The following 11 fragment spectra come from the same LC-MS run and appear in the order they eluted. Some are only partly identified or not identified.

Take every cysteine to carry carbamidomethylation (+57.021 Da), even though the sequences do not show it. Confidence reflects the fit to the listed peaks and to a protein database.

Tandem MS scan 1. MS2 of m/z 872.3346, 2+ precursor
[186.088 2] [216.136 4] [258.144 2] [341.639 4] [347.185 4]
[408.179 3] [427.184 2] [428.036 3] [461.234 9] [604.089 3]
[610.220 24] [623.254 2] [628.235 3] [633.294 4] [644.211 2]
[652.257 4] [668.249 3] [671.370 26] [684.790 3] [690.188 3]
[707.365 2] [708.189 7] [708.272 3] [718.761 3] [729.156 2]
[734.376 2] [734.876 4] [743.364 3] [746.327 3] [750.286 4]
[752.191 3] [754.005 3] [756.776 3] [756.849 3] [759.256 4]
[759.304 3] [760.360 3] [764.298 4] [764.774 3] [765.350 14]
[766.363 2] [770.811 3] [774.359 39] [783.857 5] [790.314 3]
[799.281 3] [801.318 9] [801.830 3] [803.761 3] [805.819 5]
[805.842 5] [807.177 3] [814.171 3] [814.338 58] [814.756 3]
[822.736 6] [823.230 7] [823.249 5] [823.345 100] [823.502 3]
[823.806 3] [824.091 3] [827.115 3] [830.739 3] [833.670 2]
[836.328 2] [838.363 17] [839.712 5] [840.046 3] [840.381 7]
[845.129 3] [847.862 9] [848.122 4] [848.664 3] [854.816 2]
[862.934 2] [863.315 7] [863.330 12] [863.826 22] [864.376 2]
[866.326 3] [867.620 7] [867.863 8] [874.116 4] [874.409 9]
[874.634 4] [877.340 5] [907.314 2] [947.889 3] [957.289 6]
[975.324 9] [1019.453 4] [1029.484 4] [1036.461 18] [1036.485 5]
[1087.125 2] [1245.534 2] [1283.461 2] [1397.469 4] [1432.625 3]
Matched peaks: y4 = 461.234 | y6 = 671.370 | y7 = 838.363 | y9 = 1036.461 | y13(2+) = 764.774 | b2 = 216.136 | b6 = 708.189 | b11 = 1283.461 | b12 = 1397.469 | b14(2+) = 799.281 | y2-H2O = 258.144 | y9-NH3 = 1019.453 | y14-H3PO4(2+) = 759.304 | b6-H3PO4 = 610.220 | b6-H2O = 690.188 | b9-H3PO4 = 975.324 | b14-H3PO4(2+) = 750.286 | parent-H3PO4(2+) = 823.345 | parent-H2O(2+) = 863.330 | parent-NH3(2+) = 863.826 | NA internal = 186.088
Rank 1: KSS[Phospho]TGS[Phospho]PTS[Phospho]PLNAEK - 35%; KSST[Phospho]GS[Phospho]PTS[Phospho]PLNAEK - 35%; KSS[Phospho]T[Phospho]GSPTS[Phospho]PLNAEK - 10%; KS[Phospho]STGS[Phospho]PTS[Phospho]PLNAEK - 5%
Observed mass: 1742.655 Da

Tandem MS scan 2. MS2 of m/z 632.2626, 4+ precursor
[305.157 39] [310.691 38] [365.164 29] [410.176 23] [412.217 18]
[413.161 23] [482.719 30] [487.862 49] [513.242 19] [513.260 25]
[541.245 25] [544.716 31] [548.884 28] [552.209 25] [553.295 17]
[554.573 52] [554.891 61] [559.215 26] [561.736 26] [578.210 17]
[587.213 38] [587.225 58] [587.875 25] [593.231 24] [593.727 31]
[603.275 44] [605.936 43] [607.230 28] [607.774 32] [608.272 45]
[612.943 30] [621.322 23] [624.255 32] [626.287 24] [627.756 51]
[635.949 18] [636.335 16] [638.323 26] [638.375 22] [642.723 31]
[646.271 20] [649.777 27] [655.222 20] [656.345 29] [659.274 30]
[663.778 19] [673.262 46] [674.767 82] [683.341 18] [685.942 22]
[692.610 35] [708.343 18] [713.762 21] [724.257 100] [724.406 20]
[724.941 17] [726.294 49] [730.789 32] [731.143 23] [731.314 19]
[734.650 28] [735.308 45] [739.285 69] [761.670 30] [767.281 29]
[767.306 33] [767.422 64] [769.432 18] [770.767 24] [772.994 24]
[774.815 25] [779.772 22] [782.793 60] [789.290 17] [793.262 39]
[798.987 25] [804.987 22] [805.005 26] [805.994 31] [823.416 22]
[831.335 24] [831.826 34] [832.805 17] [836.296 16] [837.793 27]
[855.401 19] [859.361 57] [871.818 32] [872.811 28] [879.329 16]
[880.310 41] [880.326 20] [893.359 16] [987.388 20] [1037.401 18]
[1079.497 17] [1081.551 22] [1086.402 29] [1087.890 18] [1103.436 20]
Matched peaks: no ion series assigned
Rank 1: unassigned
Observed mass: 2525.021 Da

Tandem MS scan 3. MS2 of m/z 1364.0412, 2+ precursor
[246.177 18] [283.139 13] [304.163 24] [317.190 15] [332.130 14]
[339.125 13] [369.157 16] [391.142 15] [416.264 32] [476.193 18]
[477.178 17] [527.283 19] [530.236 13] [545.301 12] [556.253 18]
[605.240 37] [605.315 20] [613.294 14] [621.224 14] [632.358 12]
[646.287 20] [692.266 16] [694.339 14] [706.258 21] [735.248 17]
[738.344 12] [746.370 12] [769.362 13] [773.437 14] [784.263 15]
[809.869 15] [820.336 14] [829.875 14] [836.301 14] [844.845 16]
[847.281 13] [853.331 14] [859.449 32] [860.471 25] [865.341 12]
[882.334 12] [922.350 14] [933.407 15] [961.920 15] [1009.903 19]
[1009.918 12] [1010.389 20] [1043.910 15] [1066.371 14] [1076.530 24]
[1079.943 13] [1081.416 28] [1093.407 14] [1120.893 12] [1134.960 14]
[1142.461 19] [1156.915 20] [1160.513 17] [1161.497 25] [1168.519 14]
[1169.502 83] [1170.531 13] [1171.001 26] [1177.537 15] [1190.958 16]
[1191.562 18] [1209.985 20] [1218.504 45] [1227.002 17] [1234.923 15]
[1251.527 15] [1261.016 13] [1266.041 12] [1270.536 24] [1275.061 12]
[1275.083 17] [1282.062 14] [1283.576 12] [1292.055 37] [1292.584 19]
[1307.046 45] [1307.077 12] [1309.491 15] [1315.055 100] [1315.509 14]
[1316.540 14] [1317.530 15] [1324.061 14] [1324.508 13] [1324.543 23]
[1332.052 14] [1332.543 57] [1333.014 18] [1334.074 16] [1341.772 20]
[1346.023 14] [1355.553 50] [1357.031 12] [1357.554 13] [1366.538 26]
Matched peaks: y3 = 317.190 | y4 = 416.264 | y5 = 545.301 | y7 = 746.370 | y8 = 859.449 | y11 = 1270.536 | y12 = 1357.554 | b9 = 865.341 | y5-H2O = 527.283 | y13-H3PO4(2+) = 694.339
Rank 1: GSMPAYSGNNM[Oxidation]DKSDS[Phospho]ELNSEVAAR picked at isotope +1 - 30%; GSMPAYSGNNM[Oxidation]DKS[Phospho]DSELNSEVAAR picked at isotope +1 - 20%; GSMPAYSGNN[Deamidated]M[Oxidation]DKSDS[Phospho]ELNSEVAAR - 15%; GSM[Oxidation]PAYSGNNMDKSDS[Phospho]ELNSEVAAR picked at isotope +1 - 5%
Observed mass: 2726.068 Da (M+1 peak)

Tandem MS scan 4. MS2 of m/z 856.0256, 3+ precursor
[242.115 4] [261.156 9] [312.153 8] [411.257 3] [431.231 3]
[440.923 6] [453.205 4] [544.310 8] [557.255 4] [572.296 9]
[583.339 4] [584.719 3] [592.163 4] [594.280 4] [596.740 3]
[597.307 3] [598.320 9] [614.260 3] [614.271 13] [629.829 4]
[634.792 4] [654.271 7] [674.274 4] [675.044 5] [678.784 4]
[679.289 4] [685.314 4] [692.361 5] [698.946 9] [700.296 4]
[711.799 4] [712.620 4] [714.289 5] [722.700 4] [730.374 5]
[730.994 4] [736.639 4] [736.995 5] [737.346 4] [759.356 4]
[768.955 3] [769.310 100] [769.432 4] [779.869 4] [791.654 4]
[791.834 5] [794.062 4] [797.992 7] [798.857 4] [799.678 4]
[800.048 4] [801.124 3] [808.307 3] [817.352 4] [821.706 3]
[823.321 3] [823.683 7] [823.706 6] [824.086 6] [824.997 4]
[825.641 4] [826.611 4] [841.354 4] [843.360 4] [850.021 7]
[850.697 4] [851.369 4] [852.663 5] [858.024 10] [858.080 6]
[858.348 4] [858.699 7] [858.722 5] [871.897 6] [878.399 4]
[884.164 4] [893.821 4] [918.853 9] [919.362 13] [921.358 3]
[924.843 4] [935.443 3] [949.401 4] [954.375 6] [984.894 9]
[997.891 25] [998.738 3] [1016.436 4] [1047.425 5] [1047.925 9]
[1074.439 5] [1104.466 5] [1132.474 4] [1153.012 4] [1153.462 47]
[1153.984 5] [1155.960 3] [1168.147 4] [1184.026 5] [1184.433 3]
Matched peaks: y13(2+) = 614.271 | y14(2+) = 678.784 | y16(2+) = 791.834 | y18(2+) = 918.853 | y19(2+) = 954.375 | y20(2+) = 997.891 | y21(2+) = 1047.425 | y23(2+) = 1153.462 | y23(3+) = 769.310 | b2 = 261.156 | b7 = 730.374 | y23-H3PO4(2+) = 1104.466 | parent-H2O(3+) = 850.021 | PDV internal = 312.153 | PDVSAS internal = 557.255 | y14(2+) iso1 = 679.289 | y18(2+) iso1 = 919.362 | y21(2+) iso1 = 1047.925
Rank 1: FLPDVSASS[Phospho]PEEPHSDSEGAGSGAR - 70%; FLPDVSAS[Phospho]SPEEPHSDSEGAGSGAR - 20%
Observed mass: 2565.055 Da

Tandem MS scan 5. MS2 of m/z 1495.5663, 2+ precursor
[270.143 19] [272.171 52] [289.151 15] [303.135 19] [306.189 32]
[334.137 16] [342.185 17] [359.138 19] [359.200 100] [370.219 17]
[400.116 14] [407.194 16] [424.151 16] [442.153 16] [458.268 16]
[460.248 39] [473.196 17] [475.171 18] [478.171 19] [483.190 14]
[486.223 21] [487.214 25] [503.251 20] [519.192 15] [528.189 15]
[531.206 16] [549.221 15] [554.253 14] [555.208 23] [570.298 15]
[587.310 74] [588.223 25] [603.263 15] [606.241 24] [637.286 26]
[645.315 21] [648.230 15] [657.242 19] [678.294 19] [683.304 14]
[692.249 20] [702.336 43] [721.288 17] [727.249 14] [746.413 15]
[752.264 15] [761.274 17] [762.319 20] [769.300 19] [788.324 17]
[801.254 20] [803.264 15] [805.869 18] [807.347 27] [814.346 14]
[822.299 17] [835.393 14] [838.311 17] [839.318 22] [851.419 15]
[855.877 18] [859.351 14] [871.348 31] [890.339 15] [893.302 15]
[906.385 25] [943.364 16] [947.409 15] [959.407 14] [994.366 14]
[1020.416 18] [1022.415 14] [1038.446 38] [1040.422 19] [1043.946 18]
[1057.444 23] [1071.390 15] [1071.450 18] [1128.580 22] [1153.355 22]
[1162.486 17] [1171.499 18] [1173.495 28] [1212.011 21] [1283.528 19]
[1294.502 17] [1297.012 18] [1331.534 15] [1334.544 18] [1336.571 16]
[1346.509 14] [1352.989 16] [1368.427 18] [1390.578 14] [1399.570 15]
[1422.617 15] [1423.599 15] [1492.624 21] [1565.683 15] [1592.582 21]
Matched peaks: y2 = 272.171 | y3 = 359.200 | y4 = 458.268 | y5 = 587.310 | y6 = 702.336 | y9 = 1071.390 | b3-H3PO4 = 270.143 | b13-H3PO4 = 1283.528
Rank 1: S[Phospho]ISQSSTDSYSSAASYTDS[Phospho]SDDEVSPR picked at isotope +1 - 20%; SISQSSTDSYSSAAS[Phospho]YTDS[Phospho]SDDEVSPR picked at isotope +1 - 15%; S[Phospho]ISQSSTDSYSSAASYTDSS[Phospho]DDEVSPR picked at isotope +1 - 5%; SIS[Phospho]QSSTDSYSSAASYTDS[Phospho]SDDEVSPR picked at isotope +1 - 5%
Observed mass: 2989.118 Da (M+1 peak)

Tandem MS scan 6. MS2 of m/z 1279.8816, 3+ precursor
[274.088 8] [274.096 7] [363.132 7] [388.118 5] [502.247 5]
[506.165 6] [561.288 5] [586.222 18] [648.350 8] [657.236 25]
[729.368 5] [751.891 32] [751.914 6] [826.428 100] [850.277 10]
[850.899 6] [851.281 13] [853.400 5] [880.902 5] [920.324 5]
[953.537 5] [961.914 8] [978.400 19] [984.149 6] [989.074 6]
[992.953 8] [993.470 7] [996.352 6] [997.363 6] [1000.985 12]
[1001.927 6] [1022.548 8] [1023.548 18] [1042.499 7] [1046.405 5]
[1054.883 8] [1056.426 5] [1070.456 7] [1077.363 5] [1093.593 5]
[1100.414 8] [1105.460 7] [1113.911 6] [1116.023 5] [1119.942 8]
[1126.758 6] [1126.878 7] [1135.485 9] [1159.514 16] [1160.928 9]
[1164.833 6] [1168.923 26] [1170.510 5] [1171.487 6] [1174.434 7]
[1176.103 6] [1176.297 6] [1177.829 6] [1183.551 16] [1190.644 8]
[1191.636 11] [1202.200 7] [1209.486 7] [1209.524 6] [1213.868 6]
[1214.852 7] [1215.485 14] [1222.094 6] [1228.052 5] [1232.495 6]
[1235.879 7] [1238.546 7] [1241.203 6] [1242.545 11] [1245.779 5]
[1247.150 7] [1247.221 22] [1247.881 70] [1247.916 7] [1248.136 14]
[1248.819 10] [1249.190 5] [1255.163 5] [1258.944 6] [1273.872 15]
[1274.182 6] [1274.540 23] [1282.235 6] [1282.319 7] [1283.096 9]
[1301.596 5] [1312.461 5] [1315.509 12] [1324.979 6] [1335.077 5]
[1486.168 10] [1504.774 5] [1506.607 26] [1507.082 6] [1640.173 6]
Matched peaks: y5 = 561.288 | y7 = 729.368 | y8 = 826.428 | y10 = 1022.548 | y11 = 1093.593 | y12 = 1190.644 | y15(2+) = 751.891 | y20(2+) = 1000.985 | y23(2+) = 1183.551 | b3 = 363.132 | b18(2+) = 996.352 | b28(2+) = 1506.607 | y21-H3PO4(2+) = 1042.499 | b6-H3PO4 = 586.222 | b8-H3PO4 = 850.277 | b24-H2O(2+) = 1315.509 | parent-H3PO4(3+) = 1247.221 | parent-H2O(3+) = 1273.872
Rank 1: M[Oxidation]SQPGS[Phospho]PS[Phospho]PKTPTPST[Phospho]PGDTQPNTPAPVPPAEDGIK - 25%; M[Oxidation]SQPGS[Phospho]PS[Phospho]PKT[Phospho]PTPSTPGDTQPNTPAPVPPAEDGIK - 10%; M[Oxidation]SQPGS[Phospho]PS[Phospho]PKTPTPS[Phospho]TPGDTQPNTPAPVPPAEDGIK - 10%; M[Oxidation]SQPGS[Phospho]PS[Phospho]PKTPT[Phospho]PSTPGDTQPNTPAPVPPAEDGIK - 10%
Observed mass: 3836.623 Da

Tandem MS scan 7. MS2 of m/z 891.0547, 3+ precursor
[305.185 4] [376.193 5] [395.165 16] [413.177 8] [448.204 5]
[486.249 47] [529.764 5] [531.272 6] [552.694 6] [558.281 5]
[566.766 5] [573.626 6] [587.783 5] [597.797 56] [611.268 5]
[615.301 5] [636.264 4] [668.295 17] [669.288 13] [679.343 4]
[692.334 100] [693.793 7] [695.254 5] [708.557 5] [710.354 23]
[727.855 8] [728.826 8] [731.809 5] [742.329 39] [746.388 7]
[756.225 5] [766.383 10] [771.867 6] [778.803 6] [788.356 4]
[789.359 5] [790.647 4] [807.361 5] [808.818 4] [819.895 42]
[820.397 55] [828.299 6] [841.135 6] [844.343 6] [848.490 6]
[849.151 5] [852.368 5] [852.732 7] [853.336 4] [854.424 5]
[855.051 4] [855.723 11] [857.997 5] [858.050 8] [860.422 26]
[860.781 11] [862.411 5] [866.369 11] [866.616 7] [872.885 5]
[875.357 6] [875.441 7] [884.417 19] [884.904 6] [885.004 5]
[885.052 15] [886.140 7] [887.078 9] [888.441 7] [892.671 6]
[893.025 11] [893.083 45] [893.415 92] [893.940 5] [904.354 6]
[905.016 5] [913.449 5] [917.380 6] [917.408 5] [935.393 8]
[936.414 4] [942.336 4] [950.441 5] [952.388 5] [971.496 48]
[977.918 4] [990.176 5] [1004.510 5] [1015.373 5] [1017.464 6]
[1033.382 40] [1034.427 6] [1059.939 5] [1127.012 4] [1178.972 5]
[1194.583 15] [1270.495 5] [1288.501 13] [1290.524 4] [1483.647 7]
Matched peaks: y3 = 305.185 | y7 = 746.388 | y10 = 971.496 | y10(2+) = 486.249 | y11(2+) = 529.764 | y12(2+) = 558.281 | y14(2+) = 615.301 | y16(2+) = 692.334 | y17(2+) = 727.855 | y19(2+) = 819.895 | y20(2+) = 884.417 | b9 = 904.354 | b10 = 1033.382 | b13 = 1288.501 | b10-H3PO4 = 935.393 | b10-H2O = 1015.373 | b13-H2O = 1270.495 | parent-H2O(3+) = 885.052 | PGGGGS internal = 413.177 | y19(2+) iso1 = 820.397
Rank 1: SISSSS[Phospho]FGAEPSAPGGGGSPGACPALGTK - 20%; SISSS[Phospho]SFGAEPSAPGGGGSPGACPALGTK - 20%; S[Phospho]ISSSSFGAEPSAPGGGGSPGACPALGTK - 20%; SISS[Phospho]SSFGAEPSAPGGGGSPGACPALGTK - 15%
Observed mass: 2670.142 Da

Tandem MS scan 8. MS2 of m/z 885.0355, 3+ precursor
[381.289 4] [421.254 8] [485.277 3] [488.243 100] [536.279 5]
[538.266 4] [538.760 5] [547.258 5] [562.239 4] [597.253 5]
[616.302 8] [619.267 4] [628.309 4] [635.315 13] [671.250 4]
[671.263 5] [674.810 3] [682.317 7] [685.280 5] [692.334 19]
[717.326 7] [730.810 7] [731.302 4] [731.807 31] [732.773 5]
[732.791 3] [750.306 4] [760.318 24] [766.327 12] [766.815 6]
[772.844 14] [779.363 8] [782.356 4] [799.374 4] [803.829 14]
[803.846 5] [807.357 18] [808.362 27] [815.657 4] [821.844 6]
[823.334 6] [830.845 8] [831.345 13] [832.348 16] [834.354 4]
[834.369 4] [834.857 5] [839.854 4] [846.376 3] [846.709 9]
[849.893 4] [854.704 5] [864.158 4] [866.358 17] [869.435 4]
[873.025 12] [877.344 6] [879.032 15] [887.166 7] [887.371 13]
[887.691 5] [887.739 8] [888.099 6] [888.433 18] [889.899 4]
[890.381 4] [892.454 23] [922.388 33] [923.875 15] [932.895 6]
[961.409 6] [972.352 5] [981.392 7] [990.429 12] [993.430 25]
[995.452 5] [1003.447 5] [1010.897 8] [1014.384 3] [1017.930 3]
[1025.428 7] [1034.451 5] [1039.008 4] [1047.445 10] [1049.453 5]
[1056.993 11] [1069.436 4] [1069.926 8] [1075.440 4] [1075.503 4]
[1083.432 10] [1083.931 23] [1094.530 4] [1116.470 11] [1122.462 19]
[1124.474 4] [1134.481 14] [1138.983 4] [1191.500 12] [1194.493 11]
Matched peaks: y4 = 488.243 | y5 = 635.315 | y6 = 692.334 | y7 = 807.357 | y8 = 922.388 | y9 = 993.430 | y10 = 1122.462 | y11(2+) = 597.253 | y14(2+) = 731.807 | y15(2+) = 760.318 | y16(2+) = 803.829 | y17(2+) = 832.348 | b4 = 421.254 | b5 = 536.279 | b8 = 877.344 | b9 = 990.429 | b10 = 1047.445 | b11 = 1134.481 | b12 = 1191.500 | b15(2+) = 730.810 | b16(2+) = 766.327 | b17(2+) = 830.845 | b18(2+) = 866.358 | b19(2+) = 923.875 | b20(2+) = 981.392 | b22(2+) = 1083.432 | y17-H2O(2+) = 823.334 | y23-H3PO4(2+) = 1124.474 | b6-H2O = 685.280 | b8-H3PO4 = 779.363 | b9-H3PO4 = 892.454 | b11-H2O = 1116.470 | b12-H3PO4(2+) = 547.258 | b16-H3PO4(2+) = 717.326 | b17-H2O(2+) = 821.844 | b22-H3PO4(2+) = 1034.451 | parent-H2O(3+) = 879.032 | b17(2+) iso1 = 831.345 | b22(2+) iso1 = 1083.931
Rank 1: HIGLDS[Phospho]SSIGSGPGDAEADDGFPESR - 60%; HIGLDSS[Phospho]SIGSGPGDAEADDGFPESR - 30%; HIGLDSSS[Phospho]IGSGPGDAEADDGFPESR - 10%
Observed mass: 2652.085 Da

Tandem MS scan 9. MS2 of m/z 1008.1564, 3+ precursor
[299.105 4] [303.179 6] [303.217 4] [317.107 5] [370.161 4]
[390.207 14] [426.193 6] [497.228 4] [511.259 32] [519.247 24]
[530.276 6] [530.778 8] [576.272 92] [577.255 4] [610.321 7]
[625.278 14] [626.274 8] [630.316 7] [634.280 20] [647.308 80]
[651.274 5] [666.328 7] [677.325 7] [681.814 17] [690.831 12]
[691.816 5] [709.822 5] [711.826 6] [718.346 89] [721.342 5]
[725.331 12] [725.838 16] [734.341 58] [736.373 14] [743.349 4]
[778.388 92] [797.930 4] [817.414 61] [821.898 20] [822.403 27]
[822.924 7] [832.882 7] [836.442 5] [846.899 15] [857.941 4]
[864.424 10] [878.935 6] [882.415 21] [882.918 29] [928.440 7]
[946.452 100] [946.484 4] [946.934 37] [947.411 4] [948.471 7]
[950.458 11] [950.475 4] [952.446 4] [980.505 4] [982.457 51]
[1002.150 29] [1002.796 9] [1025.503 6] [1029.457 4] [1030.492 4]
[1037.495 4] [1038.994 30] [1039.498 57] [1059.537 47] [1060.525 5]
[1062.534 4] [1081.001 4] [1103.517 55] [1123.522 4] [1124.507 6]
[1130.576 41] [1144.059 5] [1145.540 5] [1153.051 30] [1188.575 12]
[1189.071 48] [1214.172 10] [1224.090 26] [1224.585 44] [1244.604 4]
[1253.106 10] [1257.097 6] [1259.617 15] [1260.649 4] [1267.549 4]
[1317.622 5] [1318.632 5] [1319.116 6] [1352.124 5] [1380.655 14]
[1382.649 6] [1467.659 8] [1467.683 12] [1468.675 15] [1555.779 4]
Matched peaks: y3 = 303.179 | y4 = 390.207 | y5 = 519.247 | y6 = 576.272 | y7 = 647.308 | y8 = 718.346 | y9 = 817.414 | y10 = 946.452 | y11 = 1059.537 | y11(2+) = 530.276 | y12 = 1130.576 | y13 = 1259.617 | y13(2+) = 630.316 | y16 = 1555.779 | y16(2+) = 778.388 | y17(2+) = 821.898 | y20(2+) = 950.475 | y24(2+) = 1144.059 | b5 = 511.259 | b7 = 736.373 | b8 = 864.424 | b11 = 1123.522 | b13 = 1267.549 | b13(2+) = 634.280 | b14 = 1380.655 | b14(2+) = 690.831 | b15 = 1467.683 | b15(2+) = 734.341 | b17(2+) = 846.899 | b18(2+) = 882.415 | b19(2+) = 946.934 | b20(2+) = 982.457 | b21(2+) = 1038.994 | b22(2+) = 1103.517 | b23(2+) = 1153.051 | b24(2+) = 1188.575 | b25(2+) = 1224.090 | y10-H2O = 928.440 | y15-NH3(2+) = 721.342 | b13-H2O(2+) = 625.278 | b14-H2O(2+) = 681.814 | b15-H2O(2+) = 725.331 | b15-NH3(2+) = 725.838 | b21-NH3(2+) = 1030.492 | b28-NH3(2+) = 1352.124 | parent-H2O(3+) = 1002.150 | SGDG internal = 317.107 | PQAEAI internal = 610.321 | y17(2+) iso1 = 822.403 | b18(2+) iso1 = 882.918 | b21(2+) iso1 = 1039.498 | b25(2+) iso1 = 1224.585 | b15 iso1 = 1468.675
Rank 1: RVS[Dehydrated]GEPQQSGDGSLSPQAEAIEVAAGESAGR - 70%; RVSGE[Dehydrated]PQQSGDGSLSPQAEAIEVAAGESAGR - 10%
Observed mass: 3021.447 Da

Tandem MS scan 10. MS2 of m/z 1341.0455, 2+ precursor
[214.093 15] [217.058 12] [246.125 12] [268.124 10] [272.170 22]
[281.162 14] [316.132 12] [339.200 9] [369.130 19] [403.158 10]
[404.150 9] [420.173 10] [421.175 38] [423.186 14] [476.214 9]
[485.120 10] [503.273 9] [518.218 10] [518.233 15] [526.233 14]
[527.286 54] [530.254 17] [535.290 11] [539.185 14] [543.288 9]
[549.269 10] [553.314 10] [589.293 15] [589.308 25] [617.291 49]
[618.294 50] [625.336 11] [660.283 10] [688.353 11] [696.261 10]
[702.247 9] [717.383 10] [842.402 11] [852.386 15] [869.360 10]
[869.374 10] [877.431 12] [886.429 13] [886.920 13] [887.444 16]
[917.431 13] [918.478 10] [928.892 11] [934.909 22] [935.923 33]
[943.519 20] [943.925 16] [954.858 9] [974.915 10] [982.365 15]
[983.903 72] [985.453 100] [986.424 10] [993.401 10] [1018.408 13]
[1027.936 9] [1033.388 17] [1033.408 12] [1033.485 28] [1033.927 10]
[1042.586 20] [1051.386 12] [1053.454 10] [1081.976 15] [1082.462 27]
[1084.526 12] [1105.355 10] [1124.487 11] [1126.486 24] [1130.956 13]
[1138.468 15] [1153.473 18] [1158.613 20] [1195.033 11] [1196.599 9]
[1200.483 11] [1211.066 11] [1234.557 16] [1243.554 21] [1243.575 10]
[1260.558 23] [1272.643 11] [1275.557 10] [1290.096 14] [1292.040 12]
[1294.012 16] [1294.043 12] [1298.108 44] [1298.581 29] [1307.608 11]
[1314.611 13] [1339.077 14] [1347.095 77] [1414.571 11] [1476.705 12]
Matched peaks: y2 = 272.170 | y5 = 527.286 | y9 = 985.453 | y10 = 1084.526 | y20(2+) = 1130.956 | b4 = 421.175 | b5 = 518.233 | b6 = 617.291 | y18-H3PO4(2+) = 983.903 | y20-H3PO4(2+) = 1081.976 | b3-H2O = 316.132 | b4-H2O = 403.158 | parent-H3PO4(2+) = 1292.040
Rank 1: SM[Oxidation]VSPVPS[Phospho]PTGT[Phospho]IS[Phospho]VPNSCPASPR - 50%; SM[Oxidation]VSPVPS[Phospho]PT[Phospho]GTIS[Phospho]VPNSCPASPR - 20%; SM[Oxidation]VSPVPSPT[Phospho]GT[Phospho]IS[Phospho]VPNSCPASPR - 5%
Observed mass: 2680.076 Da

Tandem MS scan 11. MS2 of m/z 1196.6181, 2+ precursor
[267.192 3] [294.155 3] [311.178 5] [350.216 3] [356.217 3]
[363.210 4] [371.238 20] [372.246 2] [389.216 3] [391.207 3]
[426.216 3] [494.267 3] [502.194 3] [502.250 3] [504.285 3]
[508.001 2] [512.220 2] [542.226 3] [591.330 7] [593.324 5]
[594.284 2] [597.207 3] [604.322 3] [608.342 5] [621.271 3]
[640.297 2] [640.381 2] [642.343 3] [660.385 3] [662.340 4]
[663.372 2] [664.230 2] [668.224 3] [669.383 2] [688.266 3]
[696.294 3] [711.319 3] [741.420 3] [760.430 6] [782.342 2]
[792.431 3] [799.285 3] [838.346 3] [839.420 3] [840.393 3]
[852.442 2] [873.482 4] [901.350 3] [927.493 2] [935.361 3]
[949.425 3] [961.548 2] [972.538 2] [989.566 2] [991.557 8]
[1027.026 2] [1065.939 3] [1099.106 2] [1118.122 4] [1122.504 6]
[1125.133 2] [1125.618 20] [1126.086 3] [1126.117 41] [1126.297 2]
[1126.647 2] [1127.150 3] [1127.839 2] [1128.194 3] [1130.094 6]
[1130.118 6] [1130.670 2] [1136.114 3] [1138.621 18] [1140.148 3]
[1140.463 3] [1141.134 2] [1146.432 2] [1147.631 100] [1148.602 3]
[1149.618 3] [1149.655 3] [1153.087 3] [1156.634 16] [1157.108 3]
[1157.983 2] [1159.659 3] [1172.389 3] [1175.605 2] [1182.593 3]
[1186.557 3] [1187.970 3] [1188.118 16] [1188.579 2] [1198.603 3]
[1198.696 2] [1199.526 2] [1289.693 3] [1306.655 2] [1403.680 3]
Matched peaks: y3 = 371.238 | y10 = 1122.504 | y12 = 1306.655 | y13 = 1403.680 | b3 = 311.178 | b6 = 608.342 | b10 = 989.566 | y5-H2O = 621.271 | y6-H3PO4 = 640.381 | y7-H3PO4 = 741.420 | y9-H3PO4 = 927.493 | y22-H3PO4(2+) = 1099.106 | b3-NH3 = 294.155 | b4-NH3 = 391.207 | b5-NH3 = 504.285 | b6-NH3 = 591.330 | b10-NH3 = 972.538 | a10 = 961.548 | parent-H3PO4(2+) = 1147.631 | parent-NH3(2+) = 1188.118
Rank 1: PGRPLSPANVPALPGETVTS[Phospho]PVR - 70%; PGRPLSPANVPALPGETVT[Phospho]SPVR - 5%
Observed mass: 2391.222 Da

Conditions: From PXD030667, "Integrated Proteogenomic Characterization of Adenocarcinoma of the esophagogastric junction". Species: Homo sapiens. The peptides come from proteins digested with trypsin. Source instrument: autoflex.